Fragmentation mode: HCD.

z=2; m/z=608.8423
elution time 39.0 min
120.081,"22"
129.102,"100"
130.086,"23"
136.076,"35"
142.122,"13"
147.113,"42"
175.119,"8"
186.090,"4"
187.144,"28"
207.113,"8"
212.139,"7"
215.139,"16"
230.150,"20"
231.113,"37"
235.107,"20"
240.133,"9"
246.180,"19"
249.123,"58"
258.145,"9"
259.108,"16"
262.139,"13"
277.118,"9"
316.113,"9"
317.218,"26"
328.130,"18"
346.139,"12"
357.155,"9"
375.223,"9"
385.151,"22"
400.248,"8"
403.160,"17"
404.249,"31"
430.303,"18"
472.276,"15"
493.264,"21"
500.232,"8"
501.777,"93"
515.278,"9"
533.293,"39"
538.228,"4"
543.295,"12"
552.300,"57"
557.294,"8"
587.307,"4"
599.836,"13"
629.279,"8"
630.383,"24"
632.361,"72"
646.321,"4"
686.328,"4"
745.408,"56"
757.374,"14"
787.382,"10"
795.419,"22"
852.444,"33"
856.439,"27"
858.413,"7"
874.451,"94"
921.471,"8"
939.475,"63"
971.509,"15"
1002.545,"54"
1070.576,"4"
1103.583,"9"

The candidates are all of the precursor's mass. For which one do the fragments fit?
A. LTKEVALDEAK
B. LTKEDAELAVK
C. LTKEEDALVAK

Choose B, LTKEDAELAVK.

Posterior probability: 0.99
Fragment ions:
y1: 147.113
y2: 246.180
y3: 317.218
y4: 430.303
y6: 630.383
y7: 745.408
y8: 874.451
y9: 1002.545
y9(2+): 501.777
y10(2+): 552.300
b2: 215.139
b4: 472.276
b5: 587.307
b7: 787.382
b9: 971.509
b10: 1070.576
y1-H2O: 129.102
y1-NH3: 130.086
y8-H2O: 856.439
y9-NH3(2+): 493.264
y10-H2O(2+): 543.295
a2: 187.144
precursor-H2O(2+): 599.836
int. TK-H2O: 212.139
int. TK: 230.150
int. KE-H2O: 240.133
int. KE: 258.145
int. EDA: 316.113